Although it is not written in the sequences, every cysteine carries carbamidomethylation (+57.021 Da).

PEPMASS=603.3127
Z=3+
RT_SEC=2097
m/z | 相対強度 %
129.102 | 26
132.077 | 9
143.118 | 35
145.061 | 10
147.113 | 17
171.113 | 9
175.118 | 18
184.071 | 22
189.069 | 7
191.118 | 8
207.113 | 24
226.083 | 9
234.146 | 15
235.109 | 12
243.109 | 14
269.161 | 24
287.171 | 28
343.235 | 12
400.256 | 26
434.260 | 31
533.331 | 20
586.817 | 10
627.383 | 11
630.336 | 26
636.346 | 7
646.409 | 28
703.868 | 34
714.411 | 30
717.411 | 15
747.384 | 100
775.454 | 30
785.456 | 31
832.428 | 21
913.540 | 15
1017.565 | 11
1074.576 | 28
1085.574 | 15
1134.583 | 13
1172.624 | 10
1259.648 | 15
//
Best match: GSGISFSSGDKASGGIGPVK
Conf.: 99%
Modifications: none; Theoretical neutral mass: 1806.9112 Da; Error: +2.8 ppm; Bond coverage: 13 of 19; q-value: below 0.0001; Protein: RHO1 protein (SMACR_08281, A0A8S8ZMJ0); Species: Sordaria macrospora; Observed mass: 1806.916 Da; Order taken from the database: G1-S2, G3-I4, G9-D10, G14-I16, P18-V19
Fragment matches:
ion	m/z
y1	147.113
y3	343.235
y4	400.256
y7	627.383
y8	714.411
y9	785.456
y10	913.540
y12	1085.574
y13	1172.624
y13^2+	586.817
y14	1259.648
y14^2+	630.336
y15^2+	703.868
y16^2+	747.384
y18^2+	832.428
b2	145.061
y1-H2O	129.102
b3-H2O	184.071
internal GI-CO	143.118
internal GI	171.113
internal SF-CO	207.113
internal SF	235.109
internal KAS-H2O	269.161
internal KAS	287.171
Probable co-eluting peptide: MGNQELVSLSK, 2+, precursor 603.31. Ions: b2 189.069, y2 234.146, y4 434.260, y5 533.331, y6 646.409, y7 775.454, y9 1017.565, y10 1074.576

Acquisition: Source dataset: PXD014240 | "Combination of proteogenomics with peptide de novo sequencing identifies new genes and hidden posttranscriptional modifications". Organism of origin: Sordaria macrospora. Experimental condition: strain: R19027 (wild type); genotype: wild type; genome: PRJNA391581; material: mycelium; time: 7 days; medium: BMM liquid medium; method: trypsin digestion, pH 8. Protease for the digest: trypsin.